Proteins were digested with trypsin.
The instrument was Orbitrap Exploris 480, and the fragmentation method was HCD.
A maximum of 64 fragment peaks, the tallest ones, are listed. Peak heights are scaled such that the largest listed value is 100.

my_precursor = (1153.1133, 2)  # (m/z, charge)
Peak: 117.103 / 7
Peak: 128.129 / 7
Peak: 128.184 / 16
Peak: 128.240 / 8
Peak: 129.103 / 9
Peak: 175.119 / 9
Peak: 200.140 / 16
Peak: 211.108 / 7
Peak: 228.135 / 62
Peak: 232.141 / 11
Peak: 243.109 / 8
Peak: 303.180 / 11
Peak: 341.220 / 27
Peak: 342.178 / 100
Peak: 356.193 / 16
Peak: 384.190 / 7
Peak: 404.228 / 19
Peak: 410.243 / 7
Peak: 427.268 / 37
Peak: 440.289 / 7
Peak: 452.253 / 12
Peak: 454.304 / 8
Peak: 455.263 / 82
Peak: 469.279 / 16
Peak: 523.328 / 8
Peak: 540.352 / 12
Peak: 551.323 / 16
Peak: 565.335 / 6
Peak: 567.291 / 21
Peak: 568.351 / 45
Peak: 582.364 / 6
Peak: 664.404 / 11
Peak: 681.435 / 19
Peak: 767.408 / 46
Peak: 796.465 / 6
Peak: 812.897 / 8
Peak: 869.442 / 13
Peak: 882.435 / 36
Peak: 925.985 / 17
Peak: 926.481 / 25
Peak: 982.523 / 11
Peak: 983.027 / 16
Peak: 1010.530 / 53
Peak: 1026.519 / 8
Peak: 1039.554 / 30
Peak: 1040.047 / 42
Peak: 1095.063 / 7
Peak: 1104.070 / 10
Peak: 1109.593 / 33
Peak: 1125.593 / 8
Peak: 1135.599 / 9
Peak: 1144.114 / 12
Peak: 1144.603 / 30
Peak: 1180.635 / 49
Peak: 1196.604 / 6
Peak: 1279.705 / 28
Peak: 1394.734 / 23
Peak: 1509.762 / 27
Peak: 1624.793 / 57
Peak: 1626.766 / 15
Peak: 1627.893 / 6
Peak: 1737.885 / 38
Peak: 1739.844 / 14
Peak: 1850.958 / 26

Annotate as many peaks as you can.
175.119 y1 +R | 232.141 y2 +G | 303.180 y3 +A | 404.228 y4 +T | 567.291 y5 +Y | 767.408 y7 +SL | 882.435 y8 +D | 1010.530 y9 +K | 1109.593 y10 +V | 1180.635 y11 +A | 1279.705 y12 +V | 1394.734 y13 +D | 1509.762 y14 +D | 1624.793 y15 +D | 812.897 y15^2 | 1737.885 y16 +I | 869.442 y16^2 | 1850.958 y17 +L | 925.985 y17^2 | 982.523 y18^2 +I | 1039.554 y19^2 +N | 228.135 b2 +VQ | 342.178 b3 +N | 455.263 b4 +I | 568.351 b5 +L | 681.435 b6 +I | 796.465 b7 +D | 1026.519 b9 +DD | 1125.593 b10 +V | 1095.063 y20-NH3^2 | 211.108 b2-NH3 | 551.323 b5-NH3 | 664.404 b6-NH3 | 200.140 a2 | 427.268 a4 | 540.352 a5 | 1144.114 precursor-H2O^2 | 1144.603 precursor-NH3^2 | 243.109 int QN | 341.220 int NIL | 356.193 int QNI | 454.304 int NILI | 469.279 int QNIL | 926.481 y17^2 13C | 983.027 y18^2 13C | 1040.047 y19^2 13C

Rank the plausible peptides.
VQNILIDDDVAVKDSLYTAGR - very high

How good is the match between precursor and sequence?
The deviation from the calculated m/z of 1153.1053 is +6.9 ppm.